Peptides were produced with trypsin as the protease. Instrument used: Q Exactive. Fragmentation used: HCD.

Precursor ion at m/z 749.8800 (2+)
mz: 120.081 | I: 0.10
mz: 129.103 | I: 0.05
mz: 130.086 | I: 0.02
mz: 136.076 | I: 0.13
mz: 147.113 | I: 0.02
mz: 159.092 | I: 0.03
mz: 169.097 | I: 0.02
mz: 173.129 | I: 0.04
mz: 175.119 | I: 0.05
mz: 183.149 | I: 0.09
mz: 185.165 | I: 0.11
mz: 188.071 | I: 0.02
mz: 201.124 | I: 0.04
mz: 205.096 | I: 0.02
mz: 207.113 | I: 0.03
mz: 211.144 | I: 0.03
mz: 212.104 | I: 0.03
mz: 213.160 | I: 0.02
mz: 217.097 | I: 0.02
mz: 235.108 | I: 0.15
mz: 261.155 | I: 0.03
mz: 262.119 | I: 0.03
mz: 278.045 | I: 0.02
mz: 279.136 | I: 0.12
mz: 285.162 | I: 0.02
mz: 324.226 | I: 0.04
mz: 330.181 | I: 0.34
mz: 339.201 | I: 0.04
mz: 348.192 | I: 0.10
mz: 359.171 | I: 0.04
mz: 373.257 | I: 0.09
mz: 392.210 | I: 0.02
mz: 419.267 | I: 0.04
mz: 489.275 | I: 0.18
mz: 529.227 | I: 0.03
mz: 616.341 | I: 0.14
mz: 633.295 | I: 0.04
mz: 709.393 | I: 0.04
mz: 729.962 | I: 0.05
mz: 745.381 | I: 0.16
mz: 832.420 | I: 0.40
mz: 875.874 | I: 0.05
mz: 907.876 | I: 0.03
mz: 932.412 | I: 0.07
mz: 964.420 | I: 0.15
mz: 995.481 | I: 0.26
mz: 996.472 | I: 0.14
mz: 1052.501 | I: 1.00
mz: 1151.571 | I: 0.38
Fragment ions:
| m/z | ion |
|---|---|
| 175.119 | y1 |
| 373.257 | y3 |
| 616.341 | y6 |
| 745.381 | y7 |
| 832.420 | y8 |
| 995.481 | y9 |
| 1052.501 | y10 |
| 1151.571 | y11 |
| 235.108 | b2 |
| 348.192 | b3 |
| 217.097 | b2-H2O |
| 330.181 | b3-H2O |
| 207.113 | a2 |
| 173.129 | internal-SI-CO |
| 185.165 | internal-IV-CO |
| 201.124 | internal-SI |
| 213.160 | internal-IV |
| 120.081 | imm(F) |
| 136.076 | imm(Y) |
Proposed sequence: FSIVGYSEGADVVR
Conf.: 0.99
Mods: none | Calculated mass: 1497.7464 Da | Error: -0.6 ppm | Share of listed intensity explained: 70% | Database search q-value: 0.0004 | Neutral mass: 1497.745 Da | Stretches of unproven order: F1-S2, G9-D11